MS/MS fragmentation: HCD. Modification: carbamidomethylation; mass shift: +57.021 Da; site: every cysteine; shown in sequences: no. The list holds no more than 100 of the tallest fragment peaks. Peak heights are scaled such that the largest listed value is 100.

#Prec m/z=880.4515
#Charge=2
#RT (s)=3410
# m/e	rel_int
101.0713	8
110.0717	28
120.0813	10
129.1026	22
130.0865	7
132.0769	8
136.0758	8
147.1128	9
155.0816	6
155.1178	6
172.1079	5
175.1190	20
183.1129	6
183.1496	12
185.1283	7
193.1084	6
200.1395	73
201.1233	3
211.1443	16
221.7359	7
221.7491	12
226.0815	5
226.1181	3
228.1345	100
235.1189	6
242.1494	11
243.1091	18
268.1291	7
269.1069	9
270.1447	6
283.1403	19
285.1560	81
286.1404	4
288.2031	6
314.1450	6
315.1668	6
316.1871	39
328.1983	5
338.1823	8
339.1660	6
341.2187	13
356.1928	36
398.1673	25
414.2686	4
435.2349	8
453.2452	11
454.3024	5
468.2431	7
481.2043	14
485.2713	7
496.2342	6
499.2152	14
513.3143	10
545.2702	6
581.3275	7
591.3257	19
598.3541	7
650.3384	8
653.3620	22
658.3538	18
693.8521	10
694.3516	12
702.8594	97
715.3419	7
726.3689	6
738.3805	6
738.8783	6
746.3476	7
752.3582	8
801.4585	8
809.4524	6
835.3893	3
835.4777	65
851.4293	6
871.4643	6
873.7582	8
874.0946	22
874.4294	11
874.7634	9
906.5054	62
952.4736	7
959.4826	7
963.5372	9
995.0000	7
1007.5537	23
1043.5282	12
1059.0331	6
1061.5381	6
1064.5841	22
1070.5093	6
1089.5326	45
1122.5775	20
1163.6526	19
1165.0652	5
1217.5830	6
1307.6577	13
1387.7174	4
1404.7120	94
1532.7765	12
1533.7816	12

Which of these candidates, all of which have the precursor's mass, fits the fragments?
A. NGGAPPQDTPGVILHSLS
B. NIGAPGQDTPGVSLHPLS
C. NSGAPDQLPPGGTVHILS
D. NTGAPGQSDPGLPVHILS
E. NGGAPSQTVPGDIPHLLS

Option: B; peptide: NIGAPGQDTPGVSLHPLS. Totals of matched b and y ions: 0 for A, 15 for B, 0 for C, 0 for D and 0 for E.

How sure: 99%
Assignments:
mz,ion
316.1871,y3
653.3620,y6
809.4524,y8
906.5054,y9
1007.5537,y10
1122.5775,y11
1404.7120,y14
702.8594,y14²⁺
738.3805,y15²⁺
1532.7765,y16
228.1345,b2
285.1560,b3
356.1928,b4
453.2452,b5
1307.6577,b14
201.1233,y2-H2O
693.8521,y14-H2O²⁺
694.3516,y14-NH3²⁺
268.1291,b3-NH3
338.1823,b4-H2O
339.1660,b4-NH3
435.2349,b5-H2O
1089.5326,b12-H2O
200.1395,a2
328.1983,a4
155.0816,internal PG
183.1496,internal PL-CO
211.1443,internal PL
226.1181,internal GAP
235.1189,internal HP
242.1494,internal IGA
283.1403,internal PGQ
398.1673,internal PGQD
499.2152,internal PGQDT
591.3257,internal PGVSLH
101.0713,Imm-Q
110.0717,Imm-H
738.8783,y15²⁺ iso1
1533.7816,y16 iso1